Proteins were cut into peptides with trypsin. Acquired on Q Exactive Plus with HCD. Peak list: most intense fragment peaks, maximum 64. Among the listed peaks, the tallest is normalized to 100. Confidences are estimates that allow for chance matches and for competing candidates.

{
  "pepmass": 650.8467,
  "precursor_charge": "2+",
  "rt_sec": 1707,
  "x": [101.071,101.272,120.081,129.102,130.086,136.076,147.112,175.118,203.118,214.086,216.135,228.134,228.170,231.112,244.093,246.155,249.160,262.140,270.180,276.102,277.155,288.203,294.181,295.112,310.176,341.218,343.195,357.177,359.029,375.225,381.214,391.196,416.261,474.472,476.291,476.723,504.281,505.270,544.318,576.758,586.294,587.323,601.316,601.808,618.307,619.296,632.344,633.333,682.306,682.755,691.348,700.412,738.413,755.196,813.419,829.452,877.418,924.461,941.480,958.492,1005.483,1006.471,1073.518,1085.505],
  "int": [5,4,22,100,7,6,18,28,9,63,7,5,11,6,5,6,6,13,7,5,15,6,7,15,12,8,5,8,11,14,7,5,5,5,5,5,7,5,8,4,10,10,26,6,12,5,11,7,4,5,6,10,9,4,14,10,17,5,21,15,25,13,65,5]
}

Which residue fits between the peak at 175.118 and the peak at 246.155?
Observed difference: 71.037. Matching residue: alanine (A). Residue mass: 71.037.

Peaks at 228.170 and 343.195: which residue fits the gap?
The gap equals 115.025 and corresponds to aspartate (D), which has a residue mass of 115.027.

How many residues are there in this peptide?
11 residues long.

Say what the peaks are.
175.118 y1 +R, 246.155 y2 +A, 587.323 y5 +NQV, 700.412 y6 +L, 829.452 y7 +E, 958.492 y8 +E, 1073.518 y9 +D, 601.316 y10 2+ +K, 228.170 b2 +VK, 343.195 b3 +D, 357.177 ELN internal, 101.071 immonium Q

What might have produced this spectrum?
VKDEELNQVAR - 99%

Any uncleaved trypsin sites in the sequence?
Uncut after K2; total 1.

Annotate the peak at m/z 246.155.
Peak m/z 246.155 -> y2: the last 2 residues (AR), charge 1+.

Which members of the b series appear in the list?
b2 and b3.

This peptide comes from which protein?
PH domain-containing protein (Mp_3g16960, A0AAF6B1M9), residues 215 to 225; it is shared, with other genes numbering 1.